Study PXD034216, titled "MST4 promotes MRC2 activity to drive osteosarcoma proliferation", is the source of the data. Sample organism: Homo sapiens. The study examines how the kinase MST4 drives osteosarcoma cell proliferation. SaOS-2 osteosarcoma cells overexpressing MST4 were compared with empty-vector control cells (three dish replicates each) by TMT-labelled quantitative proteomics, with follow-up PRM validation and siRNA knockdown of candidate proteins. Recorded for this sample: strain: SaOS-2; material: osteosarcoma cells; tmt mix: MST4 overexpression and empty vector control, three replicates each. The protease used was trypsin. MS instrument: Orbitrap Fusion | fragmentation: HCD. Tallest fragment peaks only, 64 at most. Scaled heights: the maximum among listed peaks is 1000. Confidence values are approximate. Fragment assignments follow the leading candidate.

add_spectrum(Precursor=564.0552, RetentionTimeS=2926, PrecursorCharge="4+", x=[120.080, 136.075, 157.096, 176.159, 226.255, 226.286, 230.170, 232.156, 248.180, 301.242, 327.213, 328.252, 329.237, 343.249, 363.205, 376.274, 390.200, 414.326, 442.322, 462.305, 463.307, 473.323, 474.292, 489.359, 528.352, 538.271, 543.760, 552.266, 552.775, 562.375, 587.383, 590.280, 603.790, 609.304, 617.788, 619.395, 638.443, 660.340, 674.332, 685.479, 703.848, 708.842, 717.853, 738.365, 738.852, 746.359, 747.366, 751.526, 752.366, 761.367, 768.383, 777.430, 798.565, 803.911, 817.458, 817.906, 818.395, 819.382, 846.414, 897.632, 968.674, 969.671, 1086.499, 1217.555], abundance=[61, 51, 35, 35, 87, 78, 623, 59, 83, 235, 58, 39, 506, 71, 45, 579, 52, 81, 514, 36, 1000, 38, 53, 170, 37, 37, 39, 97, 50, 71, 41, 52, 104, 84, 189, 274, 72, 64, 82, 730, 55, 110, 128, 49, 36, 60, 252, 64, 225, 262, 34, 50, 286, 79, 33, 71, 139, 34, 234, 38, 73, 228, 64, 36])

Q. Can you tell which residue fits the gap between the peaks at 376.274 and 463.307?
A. Delta = 87.033; match: serine (S) (residue mass 87.032).

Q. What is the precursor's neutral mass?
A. Computed: 2252.192 Da. Method: (m/z − 1.00728) × 4.

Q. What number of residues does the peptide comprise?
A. Its length is 16 residues.

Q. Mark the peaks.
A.
ion	m/z
y1 +K[+229.1629]	376.274
y2 +S	463.307
y2(2+)	232.156
y3 +V	562.375
y4 +G	619.395
b1 +[+229.1629]-C[+57.0215]	390.200
b3 +AE	590.280
b5 +ID	818.395
b7(2+) +RE	552.266
b8(2+) +M	617.788
b9(2+) +I	674.332
b10(2+) +S	717.853
b11(2+) +S	761.367
b12(2+) +L	817.906
b13(2+) +G	846.414
b7-NH3	1086.499
b7-NH3(2+)	543.760
b8-NH3	1217.555
b10-H2O(2+)	708.842
b11-H2O(2+)	752.366
int(GV)	157.096
tag ion	230.170

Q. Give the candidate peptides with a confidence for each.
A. [+229.1629]-C[+57.0215]AEIDREMISSLGVSK[+229.1629]
Chance of being right: 99%
Alternatives: none

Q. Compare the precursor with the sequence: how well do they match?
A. A theoretical m/z of 564.0550 puts the error at +0.3 ppm.